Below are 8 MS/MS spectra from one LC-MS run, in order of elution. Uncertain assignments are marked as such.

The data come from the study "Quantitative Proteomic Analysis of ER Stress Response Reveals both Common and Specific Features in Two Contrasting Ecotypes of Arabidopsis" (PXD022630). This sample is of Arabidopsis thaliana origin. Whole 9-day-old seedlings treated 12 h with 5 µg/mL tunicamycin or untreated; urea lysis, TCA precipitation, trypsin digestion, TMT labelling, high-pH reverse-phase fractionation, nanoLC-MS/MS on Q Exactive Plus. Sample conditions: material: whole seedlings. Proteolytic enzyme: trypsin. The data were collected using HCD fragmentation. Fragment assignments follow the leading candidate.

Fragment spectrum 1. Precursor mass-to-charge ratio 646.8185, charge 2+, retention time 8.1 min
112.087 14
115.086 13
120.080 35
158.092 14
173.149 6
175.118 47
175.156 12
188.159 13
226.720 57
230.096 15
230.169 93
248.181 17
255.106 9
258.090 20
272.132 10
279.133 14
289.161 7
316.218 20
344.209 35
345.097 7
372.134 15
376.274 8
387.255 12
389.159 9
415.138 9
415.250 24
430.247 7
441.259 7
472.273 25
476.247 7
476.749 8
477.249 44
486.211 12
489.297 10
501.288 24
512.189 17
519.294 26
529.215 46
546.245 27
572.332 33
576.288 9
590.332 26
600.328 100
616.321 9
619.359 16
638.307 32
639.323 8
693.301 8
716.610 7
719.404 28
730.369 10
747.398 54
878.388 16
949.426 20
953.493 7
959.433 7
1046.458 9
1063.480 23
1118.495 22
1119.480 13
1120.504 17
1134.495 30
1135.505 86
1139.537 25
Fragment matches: no assignments
Best match: no peptide assigned

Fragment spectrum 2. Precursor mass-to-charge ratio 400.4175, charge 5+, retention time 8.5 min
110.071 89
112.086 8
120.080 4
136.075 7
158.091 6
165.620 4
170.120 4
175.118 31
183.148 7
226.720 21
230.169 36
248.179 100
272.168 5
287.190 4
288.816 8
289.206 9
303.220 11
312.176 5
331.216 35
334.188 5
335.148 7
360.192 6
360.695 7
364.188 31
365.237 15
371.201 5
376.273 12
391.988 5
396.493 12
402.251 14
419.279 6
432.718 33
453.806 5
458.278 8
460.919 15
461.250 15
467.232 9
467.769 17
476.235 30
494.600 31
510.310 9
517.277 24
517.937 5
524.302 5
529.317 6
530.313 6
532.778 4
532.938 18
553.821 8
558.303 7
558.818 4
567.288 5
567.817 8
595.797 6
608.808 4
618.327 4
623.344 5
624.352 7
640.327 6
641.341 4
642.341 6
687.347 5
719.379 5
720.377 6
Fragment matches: no assignments
Best match: unassigned

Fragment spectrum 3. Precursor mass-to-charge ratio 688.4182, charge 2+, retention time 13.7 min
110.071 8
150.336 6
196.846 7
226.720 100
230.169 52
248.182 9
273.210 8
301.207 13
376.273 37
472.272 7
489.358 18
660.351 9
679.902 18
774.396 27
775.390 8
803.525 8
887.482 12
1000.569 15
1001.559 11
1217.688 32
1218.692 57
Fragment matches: 376.273 is y1 | 489.358 is y2 | 803.525 is y5 | 301.207 is b1 | 472.272 is b3 | 660.351 is b5 | 774.396 is b6 | 887.482 is b7 | 1000.569 is b8 | 273.210 is a1 | 679.902 is precursor-NH3++ | 230.169 is cleaved tag | 775.390 is b6 13C | 1001.559 is b8 13C
Best match: (tmt)-AGNTSNIIK(tmt) (very high, 98%)

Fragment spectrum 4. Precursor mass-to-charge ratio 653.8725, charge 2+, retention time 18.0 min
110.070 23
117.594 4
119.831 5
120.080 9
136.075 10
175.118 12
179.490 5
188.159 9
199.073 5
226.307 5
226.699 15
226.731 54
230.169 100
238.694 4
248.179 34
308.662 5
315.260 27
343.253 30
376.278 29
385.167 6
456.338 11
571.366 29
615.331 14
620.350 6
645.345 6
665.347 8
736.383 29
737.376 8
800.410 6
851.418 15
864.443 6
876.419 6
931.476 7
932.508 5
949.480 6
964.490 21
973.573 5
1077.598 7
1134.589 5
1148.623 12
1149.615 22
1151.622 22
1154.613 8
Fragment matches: 376.278 is y1 | 665.347 is y3 | 736.383 is y4 | 851.418 is y5 | 964.490 is y6 | 343.253 is b1 | 456.338 is b2 | 571.366 is b3 | 931.476 is b6 | 315.260 is a1 | 230.169 is cleaved tag | 737.376 is y4 13C
Best match: (tmt)-IIDAC(cam)EK(tmt) (high, 90%)

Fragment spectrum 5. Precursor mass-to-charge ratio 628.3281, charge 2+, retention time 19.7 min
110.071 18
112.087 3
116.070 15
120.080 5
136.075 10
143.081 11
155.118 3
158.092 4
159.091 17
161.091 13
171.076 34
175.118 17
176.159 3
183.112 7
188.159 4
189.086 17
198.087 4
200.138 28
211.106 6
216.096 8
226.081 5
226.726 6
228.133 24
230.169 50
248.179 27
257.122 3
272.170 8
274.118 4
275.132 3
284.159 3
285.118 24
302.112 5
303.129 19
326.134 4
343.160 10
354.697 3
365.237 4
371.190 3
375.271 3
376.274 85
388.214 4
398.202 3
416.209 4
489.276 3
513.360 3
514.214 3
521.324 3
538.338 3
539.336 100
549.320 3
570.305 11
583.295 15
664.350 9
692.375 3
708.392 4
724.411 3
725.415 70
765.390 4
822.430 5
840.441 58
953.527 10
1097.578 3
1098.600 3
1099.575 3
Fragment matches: no assignments
Best match: no peptide assigned

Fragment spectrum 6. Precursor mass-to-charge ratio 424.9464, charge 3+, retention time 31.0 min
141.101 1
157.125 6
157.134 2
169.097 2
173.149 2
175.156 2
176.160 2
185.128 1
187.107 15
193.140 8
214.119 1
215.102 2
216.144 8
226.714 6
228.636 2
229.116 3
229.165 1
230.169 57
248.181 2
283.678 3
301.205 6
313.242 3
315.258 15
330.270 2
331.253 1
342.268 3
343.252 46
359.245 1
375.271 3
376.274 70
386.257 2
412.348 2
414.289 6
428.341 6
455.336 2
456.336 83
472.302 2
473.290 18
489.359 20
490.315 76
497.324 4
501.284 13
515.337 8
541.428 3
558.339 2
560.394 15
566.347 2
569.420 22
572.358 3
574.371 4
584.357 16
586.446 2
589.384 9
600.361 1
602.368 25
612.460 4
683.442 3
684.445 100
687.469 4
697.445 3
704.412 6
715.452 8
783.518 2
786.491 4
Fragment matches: 376.274 is y1 | 490.315 is y2 | 589.384 is y3 | 704.412 is y4 | 343.252 is b1 | 456.336 is b2 | 569.420 is b3 | 684.445 is b4 | 783.518 is b5 | 359.245 is y1-NH3 | 472.302 is y2-H2O | 473.290 is y2-NH3 | 572.358 is y3-NH3 | 315.258 is a1 | 428.341 is a2 | 541.428 is a3 | 187.107 is internal DV-CO | 214.119 is internal VN | 215.102 is internal DV | 229.116 is internal ID | 230.169 is cleaved tag
Best match: (tmt)-ILIDVNK(tmt) (high, 95%)
Probable second peptide in the scan: (tmt)-ALTSLALK(tmt) [z=3] - 414.289 is b2 | 489.359 is y2 | 515.337 is b3 | 560.394 is y3 | 602.368 is b4 | 715.452 is b5 | 786.491 is b6

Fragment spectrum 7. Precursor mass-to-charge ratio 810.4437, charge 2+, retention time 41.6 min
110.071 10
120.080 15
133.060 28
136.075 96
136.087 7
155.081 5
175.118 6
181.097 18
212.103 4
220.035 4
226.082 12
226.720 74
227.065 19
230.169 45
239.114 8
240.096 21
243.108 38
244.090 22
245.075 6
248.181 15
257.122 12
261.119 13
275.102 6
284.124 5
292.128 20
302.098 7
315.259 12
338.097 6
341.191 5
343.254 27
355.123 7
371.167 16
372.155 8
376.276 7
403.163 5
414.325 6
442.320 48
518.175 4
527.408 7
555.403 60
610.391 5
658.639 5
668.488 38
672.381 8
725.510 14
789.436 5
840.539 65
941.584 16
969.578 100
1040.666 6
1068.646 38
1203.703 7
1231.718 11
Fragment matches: no assignments
Best match: no confident match

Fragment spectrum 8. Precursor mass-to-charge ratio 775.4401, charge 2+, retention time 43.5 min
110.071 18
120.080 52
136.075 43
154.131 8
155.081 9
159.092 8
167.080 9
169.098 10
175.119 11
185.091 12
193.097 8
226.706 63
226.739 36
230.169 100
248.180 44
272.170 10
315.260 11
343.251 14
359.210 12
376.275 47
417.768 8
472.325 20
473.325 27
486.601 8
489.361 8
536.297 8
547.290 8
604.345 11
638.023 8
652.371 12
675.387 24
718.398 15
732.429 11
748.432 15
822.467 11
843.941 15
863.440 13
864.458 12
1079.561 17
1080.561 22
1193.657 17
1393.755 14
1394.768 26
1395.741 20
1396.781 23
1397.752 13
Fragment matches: no assignments
Best match: no reliable match